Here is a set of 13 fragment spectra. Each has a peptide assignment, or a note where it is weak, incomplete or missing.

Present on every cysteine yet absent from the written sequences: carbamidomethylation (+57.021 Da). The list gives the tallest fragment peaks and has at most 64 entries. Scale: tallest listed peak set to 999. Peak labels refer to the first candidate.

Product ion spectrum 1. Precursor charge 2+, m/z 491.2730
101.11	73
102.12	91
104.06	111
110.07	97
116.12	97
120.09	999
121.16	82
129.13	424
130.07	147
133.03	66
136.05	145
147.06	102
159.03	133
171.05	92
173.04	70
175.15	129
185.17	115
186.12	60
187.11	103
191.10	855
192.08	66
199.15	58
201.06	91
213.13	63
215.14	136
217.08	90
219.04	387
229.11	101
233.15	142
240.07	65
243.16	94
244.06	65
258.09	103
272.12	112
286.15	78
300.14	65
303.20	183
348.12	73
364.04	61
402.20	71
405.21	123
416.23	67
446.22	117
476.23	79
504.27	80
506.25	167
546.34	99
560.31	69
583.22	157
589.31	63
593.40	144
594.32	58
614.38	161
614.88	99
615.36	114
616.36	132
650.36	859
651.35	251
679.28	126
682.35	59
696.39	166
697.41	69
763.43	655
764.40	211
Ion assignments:
120.09,imm F
129.13,y1-H2O
147.06,y1
191.10,a2
201.06,b2-H2O
219.04,b2
229.11,y2-NH3
286.15,y3-NH3
303.20,y3
446.22,y4
593.40,y5
594.32,y5 isotope
650.36,y6
651.35,y6 isotope
679.28,b6
763.43,y7
764.40,y7 isotope
Matches:
- AFIGFE[+14.0157]GVK - highly likely
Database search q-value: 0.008 | Protein: Desmoplakin (DSP, P15924) | Position in protein: 2694-2702 | Measured neutral mass: 980.531 Da

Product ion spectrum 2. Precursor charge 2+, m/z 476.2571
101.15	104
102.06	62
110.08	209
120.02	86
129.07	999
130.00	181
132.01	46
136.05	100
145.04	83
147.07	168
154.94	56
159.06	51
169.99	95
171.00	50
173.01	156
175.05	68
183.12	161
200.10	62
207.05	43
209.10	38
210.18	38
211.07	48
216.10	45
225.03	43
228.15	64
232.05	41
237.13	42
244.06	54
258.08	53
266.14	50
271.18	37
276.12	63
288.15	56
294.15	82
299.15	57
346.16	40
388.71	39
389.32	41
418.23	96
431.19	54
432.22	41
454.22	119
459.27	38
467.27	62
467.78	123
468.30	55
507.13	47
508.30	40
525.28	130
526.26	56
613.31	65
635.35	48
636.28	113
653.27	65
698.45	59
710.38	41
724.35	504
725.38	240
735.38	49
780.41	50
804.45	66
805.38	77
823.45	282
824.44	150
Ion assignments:
101.15,a1
120.02,imm F
129.07,y1-H2O
147.07,y1
200.10,a2
210.18,b2-H2O
211.07,b2-NH3
228.15,b2
271.18,a3
294.15,y2
299.15,b3
454.22,y3
467.27,prec-H2O^2
525.28,y4
526.26,y4 isotope
635.35,y5-H2O
636.28,y5-NH3
653.27,y5
724.35,y6
725.38,y6 isotope
805.38,b7
823.45,y7
824.44,y7 isotope
Matches:
- KVAQACFK - almost certain
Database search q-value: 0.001 | Protein: Cornulin (CRNN, Q9UBG3) | Position in protein: 80-87 | Measured neutral mass: 950.500 Da | Termini: one end was not made by the enzyme

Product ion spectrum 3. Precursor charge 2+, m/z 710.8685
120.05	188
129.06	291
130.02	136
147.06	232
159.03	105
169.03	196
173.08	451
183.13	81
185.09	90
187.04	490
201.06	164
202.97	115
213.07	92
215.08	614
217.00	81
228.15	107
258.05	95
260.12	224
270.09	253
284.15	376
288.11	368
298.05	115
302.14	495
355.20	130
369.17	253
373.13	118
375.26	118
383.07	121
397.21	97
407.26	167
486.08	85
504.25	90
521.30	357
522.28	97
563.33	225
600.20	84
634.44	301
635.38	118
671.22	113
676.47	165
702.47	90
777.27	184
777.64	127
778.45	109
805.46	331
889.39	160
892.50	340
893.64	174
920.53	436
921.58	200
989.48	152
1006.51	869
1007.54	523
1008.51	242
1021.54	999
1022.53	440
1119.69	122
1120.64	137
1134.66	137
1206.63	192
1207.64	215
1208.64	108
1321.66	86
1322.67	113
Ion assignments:
120.05,imm F
129.06,y1-H2O
147.06,y1
187.04,a2
215.08,b2
260.12,y2
284.15,b3-H2O
302.14,b3
397.21,b4-H2O
407.26,y3
504.25,y4-NH3 or y8^2
521.30,y4
522.28,y4 isotope
634.44,y5
635.38,y5 isotope
892.50,y7
893.64,y7 isotope
989.48,y8-NH3
1006.51,y8
1007.54,y8 isotope
1119.69,y9
1206.63,y10
1321.66,y11
Matches:
- VDSLNDE[+14.0157]INFLK - highly likely
- VDSLND[+14.0157]EINFLK - less likely
The fragments leave the site open.
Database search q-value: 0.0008 | Protein: Keratin, type II cytoskeletal 4 (KRT4, P19013) | Position in protein: 262-273 | Measured neutral mass: 1419.722 Da

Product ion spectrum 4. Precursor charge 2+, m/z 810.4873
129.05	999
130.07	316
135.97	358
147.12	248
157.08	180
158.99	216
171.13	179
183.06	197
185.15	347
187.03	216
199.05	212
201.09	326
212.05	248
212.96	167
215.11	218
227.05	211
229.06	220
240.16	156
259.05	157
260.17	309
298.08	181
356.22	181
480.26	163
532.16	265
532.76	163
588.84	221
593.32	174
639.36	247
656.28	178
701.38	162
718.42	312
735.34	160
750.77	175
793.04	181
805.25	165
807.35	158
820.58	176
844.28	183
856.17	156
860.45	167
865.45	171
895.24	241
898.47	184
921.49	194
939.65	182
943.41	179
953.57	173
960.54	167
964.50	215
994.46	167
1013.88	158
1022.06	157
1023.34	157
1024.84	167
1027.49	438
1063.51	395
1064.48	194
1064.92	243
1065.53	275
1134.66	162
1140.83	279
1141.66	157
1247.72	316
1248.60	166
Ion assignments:
129.05,y1-H2O
147.12,y1
157.08,a2
185.15,b2
260.17,y2
356.22,y3-NH3
480.26,b5
588.84,b11^2
593.32,b6
639.36,y11^2 or y6-NH3
718.42,y13^2
865.45,b8
898.47,y8
964.50,b9
1027.49,y9
1063.51,b10
1064.48,b10 isotope
1140.83,y10
1141.66,y10 isotope
1247.72,b12
1248.60,b12 isotope
Matches:
- ALTGHLEE[+14.0157]VVLALLK - more likely than not
- ALTGHLE[+14.0157]EVVLALLK - less likely
The fragments leave the site open.
Protein: Annexin A1 (ANXA1, P04083) | Position in protein: 99-113 | Measured neutral mass: 1618.960 Da

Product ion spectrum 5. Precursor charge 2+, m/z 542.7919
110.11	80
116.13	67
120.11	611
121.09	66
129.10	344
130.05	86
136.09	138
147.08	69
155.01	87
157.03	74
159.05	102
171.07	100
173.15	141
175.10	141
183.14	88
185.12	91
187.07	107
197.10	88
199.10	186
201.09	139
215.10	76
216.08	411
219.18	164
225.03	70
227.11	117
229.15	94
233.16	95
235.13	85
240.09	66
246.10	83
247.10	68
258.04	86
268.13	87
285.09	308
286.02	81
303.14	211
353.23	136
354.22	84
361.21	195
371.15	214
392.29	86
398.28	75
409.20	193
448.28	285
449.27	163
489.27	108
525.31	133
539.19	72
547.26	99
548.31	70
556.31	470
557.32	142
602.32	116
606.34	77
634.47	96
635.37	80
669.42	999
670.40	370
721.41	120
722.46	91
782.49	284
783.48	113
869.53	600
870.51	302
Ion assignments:
120.11,imm F
136.09,imm Y
171.07,y1-H2O
199.10,b2-NH3
216.08,b2
229.15,y2-NH3
246.10,y2
285.09,b3-H2O
303.14,b3
398.28,b4-H2O
409.20,y3
539.19,y4-NH3
556.31,y4
557.32,y4 isotope
669.42,y5
670.40,y5 isotope
782.49,y6
783.48,y6 isotope
869.53,y7
870.51,y7 isotope
Matches:
- TNSILFYGR[+14.0157] - about even
Measured neutral mass: 1083.569 Da

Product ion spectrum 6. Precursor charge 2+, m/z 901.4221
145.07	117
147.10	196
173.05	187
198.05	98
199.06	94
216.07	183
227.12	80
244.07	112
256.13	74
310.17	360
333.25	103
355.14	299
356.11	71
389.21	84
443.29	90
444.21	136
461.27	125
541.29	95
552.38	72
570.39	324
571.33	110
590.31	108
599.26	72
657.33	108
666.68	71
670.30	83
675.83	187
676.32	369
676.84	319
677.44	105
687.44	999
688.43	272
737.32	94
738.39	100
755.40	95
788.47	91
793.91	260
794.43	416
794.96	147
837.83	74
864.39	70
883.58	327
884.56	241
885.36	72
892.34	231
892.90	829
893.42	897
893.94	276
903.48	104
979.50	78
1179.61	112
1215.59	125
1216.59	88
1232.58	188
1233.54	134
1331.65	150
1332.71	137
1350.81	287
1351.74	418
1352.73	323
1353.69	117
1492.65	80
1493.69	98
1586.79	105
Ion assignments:
147.10,y1
198.05,b2-H2O
216.07,b2
310.17,y2
443.29,a5
552.38,y4-H2O
570.39,y4
571.33,y4 isotope
657.33,y5
666.68,y10^2
793.91,y13^2
837.83,y14^2
892.90,prec-H2O^2
1215.59,b11-NH3
1232.58,b11
1233.54,b11 isotope
1331.65,y10
1332.71,y10 isotope
1492.65,b13
1586.79,y13
Matches:
- QSPASPE[+14.0157]RDYSPYYK - about even
- QSPASPER[+14.0157]DYSPYYK - less likely
- QSPASPERD[+14.0157]YSPYYK - less likely
The fragments leave the site open.
Protein: Keratin, type I cytoskeletal 13 (KRT13, P13646) | Position in protein: 143-157 | Measured neutral mass: 1800.830 Da

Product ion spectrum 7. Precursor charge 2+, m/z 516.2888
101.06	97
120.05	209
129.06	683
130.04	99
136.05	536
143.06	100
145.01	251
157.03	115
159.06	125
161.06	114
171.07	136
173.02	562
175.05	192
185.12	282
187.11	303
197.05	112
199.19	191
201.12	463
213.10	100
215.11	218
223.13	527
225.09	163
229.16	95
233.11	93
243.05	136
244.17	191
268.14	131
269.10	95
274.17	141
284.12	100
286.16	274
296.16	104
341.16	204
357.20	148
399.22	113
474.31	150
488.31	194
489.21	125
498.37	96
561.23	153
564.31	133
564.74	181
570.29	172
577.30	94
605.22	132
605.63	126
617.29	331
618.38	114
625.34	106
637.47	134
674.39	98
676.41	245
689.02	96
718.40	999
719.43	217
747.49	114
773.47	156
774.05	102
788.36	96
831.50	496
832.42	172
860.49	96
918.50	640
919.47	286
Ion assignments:
173.02,a2
175.05,y1
201.12,b2
286.16,a3 or y2-H2O
296.16,b3-H2O
399.22,y3-H2O
474.31,y4
617.29,y5
618.38,y5 isotope
718.40,y6
719.43,y6 isotope
831.50,y7
832.42,y7 isotope
918.50,y8
919.47,y8 isotope
Matches:
- ISITE[+14.0157]GIER - more likely than not
- ISITEGIE[+14.0157]R - less likely
The fragments leave the site open.
Protein: Desmoplakin (DSP, P15924) | Position in protein: 2631-2639 | Measured neutral mass: 1030.563 Da

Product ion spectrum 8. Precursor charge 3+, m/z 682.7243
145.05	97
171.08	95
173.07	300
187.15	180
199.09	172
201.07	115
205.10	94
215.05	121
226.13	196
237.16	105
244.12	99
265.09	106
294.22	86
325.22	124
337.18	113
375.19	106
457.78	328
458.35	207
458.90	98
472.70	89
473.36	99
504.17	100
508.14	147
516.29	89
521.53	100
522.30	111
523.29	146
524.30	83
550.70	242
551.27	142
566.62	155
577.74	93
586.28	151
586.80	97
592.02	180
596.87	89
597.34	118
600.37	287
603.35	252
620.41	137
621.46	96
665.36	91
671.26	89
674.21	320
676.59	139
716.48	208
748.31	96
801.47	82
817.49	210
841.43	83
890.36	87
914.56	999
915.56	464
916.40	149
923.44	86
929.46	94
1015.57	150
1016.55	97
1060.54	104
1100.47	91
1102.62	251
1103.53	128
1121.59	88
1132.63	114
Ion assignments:
237.16,a2
244.12,y2-H2O
265.09,b2
375.19,b3-H2O
457.78,y8^2
516.29,b9^2
603.35,y5
620.41,b5
665.36,y12^2
716.48,y6
817.49,y7
914.56,y8
915.56,y8 isotope
1015.57,y9
1016.55,y9 isotope
1102.62,y10
1103.53,y10 isotope
1132.63,b10
Matches:
- YTKKVPQVSTPTLVE[+14.0157]VSR - more likely than not
- YTKKVPQVSTPTLVEVSR[+14.0157] - less likely
The fragments leave the site open.
Protein: Albumin (ALB, P02768) | Position in protein: 435-452 | Measured neutral mass: 2045.151 Da

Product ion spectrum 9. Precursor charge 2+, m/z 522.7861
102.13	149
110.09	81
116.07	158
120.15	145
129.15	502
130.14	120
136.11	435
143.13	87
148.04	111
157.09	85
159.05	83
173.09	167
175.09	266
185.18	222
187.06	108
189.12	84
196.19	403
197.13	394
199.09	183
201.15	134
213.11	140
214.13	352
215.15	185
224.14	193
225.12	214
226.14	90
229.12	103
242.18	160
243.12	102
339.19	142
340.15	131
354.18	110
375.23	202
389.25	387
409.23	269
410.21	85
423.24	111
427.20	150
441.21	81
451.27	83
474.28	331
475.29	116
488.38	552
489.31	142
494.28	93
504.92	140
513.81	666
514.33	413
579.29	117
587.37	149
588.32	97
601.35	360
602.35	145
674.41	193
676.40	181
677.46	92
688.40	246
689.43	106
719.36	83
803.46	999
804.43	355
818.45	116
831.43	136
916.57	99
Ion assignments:
157.09,y1-H2O
175.09,y1
214.13,a2
224.14,b2-H2O
225.12,b2-NH3
242.18,b2
339.19,b3-H2O
375.23,y3
427.20,b4-NH3
488.38,y4
489.31,y4 isotope
513.81,prec-H2O^2
601.35,y5
602.35,y5 isotope
688.40,y6
689.43,y6 isotope
803.46,y7
804.43,y7 isotope
916.57,y8
Matches:
- QLDSLLGE[+14.0157]R - highly likely
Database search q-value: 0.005 | Protein: Keratin, type II cytoskeletal 2 oral (KRT76, Q01546) | Position in protein: 244-252 | Measured neutral mass: 1043.558 Da

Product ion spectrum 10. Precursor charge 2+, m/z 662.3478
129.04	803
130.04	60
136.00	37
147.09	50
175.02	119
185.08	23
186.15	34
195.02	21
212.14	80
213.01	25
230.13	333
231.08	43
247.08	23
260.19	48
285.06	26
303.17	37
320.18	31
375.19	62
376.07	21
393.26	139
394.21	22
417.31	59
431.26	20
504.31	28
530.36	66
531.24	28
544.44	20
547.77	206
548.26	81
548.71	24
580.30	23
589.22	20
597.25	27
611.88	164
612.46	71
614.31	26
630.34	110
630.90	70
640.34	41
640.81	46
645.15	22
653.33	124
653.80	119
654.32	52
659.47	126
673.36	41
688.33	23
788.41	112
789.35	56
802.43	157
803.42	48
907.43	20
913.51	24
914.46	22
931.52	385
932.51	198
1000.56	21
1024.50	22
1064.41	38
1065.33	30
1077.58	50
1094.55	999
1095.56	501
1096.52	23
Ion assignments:
136.00,imm Y
175.02,y1
212.14,b2-H2O
230.13,b2
303.17,y2
375.19,b3-H2O
376.07,b3-H2O isotope
393.26,b3
394.21,b3 isotope
417.31,y3
504.31,b4-H2O
530.36,y4
531.24,y4 isotope
547.77,y8^2
611.88,y9^2
653.33,prec-H2O^2
659.47,y5
802.43,y6
803.42,y6 isotope
907.43,b7
913.51,y7-H2O
931.52,y7
932.51,y7 isotope
1077.58,y8-NH3
1094.55,y8
1095.56,y8 isotope
Matches:
- TKYEE[+14.0157]EINKR - about even
- TKYEEE[+14.0157]INKR - about even
- TKYE[+14.0157]EEINKR - less likely
The fragments leave the site open.
Protein: Keratin, type II cytoskeletal 4 (KRT4, P19013) | Position in protein: 225-234 | Measured neutral mass: 1322.681 Da

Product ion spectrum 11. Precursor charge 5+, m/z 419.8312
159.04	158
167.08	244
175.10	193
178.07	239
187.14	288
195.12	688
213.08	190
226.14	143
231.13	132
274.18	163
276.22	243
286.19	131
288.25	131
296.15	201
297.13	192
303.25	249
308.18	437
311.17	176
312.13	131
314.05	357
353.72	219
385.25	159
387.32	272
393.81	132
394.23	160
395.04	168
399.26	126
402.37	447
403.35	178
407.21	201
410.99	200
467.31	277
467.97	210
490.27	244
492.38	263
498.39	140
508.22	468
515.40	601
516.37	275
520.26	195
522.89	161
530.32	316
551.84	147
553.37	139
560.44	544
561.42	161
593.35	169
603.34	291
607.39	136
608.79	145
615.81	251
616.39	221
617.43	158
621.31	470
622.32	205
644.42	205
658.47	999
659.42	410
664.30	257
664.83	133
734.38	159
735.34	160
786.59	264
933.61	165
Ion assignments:
286.19,y2-NH3
303.25,y2
308.18,b3
311.17,b6^2
385.25,y3-NH3
393.81,y6^2
402.37,y3
467.31,y7^2
498.39,y4-NH3
515.40,y4
516.37,y4 isotope
520.26,b5
560.44,y9^2
593.35,a6
603.34,b6-H2O
621.31,b6
622.32,b6 isotope
658.47,y5
659.42,y5 isotope
734.38,b7
786.59,y6
933.61,y7
Matches:
- LGHPDTLNQGEFKE[+14.0157]LVRK - more likely than not
- LGHPDTLNQGEFK[+14.0157]ELVRK - less likely
The fragments leave the site open.
Protein: Protein S100-A9 (S100A9, P06702) | Position in protein: 26-43 | Measured neutral mass: 2094.120 Da

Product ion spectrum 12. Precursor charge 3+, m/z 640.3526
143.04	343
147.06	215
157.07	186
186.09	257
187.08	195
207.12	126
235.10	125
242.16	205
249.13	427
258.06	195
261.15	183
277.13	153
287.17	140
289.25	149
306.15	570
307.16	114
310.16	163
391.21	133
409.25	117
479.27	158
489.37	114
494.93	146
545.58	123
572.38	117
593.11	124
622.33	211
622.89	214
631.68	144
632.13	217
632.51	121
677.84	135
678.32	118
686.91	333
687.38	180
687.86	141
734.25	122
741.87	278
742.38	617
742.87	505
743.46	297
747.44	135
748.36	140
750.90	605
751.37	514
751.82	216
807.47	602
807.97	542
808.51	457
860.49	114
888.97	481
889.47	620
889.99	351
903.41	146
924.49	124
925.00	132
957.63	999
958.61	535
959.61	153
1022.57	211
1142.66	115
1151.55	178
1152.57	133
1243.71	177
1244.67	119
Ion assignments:
143.04,b2
147.06,y1
306.15,b3
391.21,a4
479.27,y8^2
489.37,y4
593.11,y15^3
622.33,y11^2
677.84,y12-H2O^2
686.91,y12^2
741.87,y13-H2O^2
747.44,y6
750.90,y13^2
807.47,y14^2
860.49,y7
889.47,y15^2
925.00,y16^2
957.63,y8
958.61,y8 isotope
1142.66,y10
1243.71,y11
1244.67,y11 isotope
Matches:
- AAYLQETGKPLDE[+14.0157]TLKK - more likely than not
- AAYLQETGKPLDETLK[+14.0157]K - less likely
The fragments leave the site open.
Protein: Annexin A1 (ANXA1, P04083) | Position in protein: 82-98 | Measured neutral mass: 1918.036 Da

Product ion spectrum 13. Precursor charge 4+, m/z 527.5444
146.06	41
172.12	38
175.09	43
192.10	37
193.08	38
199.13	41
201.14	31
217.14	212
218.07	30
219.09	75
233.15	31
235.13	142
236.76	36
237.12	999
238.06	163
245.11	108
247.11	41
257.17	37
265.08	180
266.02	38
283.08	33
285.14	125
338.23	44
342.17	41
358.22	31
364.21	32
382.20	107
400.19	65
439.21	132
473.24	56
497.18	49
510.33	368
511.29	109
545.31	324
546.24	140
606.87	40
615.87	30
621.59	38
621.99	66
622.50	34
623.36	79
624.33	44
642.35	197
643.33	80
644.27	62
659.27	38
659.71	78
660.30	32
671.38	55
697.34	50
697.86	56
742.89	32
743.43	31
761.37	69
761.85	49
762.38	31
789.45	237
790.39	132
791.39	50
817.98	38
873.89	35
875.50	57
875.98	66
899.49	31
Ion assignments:
175.09,y1
217.14,a2
237.12,b4^2
245.11,b2
338.23,y2
358.22,b3
439.21,y3
473.24,b4
510.33,y4
511.29,y4 isotope
623.36,y5
671.38,b11^2
761.37,y12^2
817.98,y13^2
875.50,y14^2
Matches:
- MLLDIKTRLEQE[+14.0157]IATYR - more likely than not
- MLLDIKTRLE[+14.0157]QEIATYR - less likely
The fragments leave the site open.
Measured neutral mass: 2106.148 Da

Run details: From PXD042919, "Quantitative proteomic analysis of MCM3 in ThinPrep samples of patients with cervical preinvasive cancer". The sample was taken from Homo sapiens. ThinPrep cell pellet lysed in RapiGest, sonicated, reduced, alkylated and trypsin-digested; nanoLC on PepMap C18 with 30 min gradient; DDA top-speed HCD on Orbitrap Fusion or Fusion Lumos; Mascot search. The digest was prepared with trypsin. Expect fragment mass errors of up to 0.5 m/z.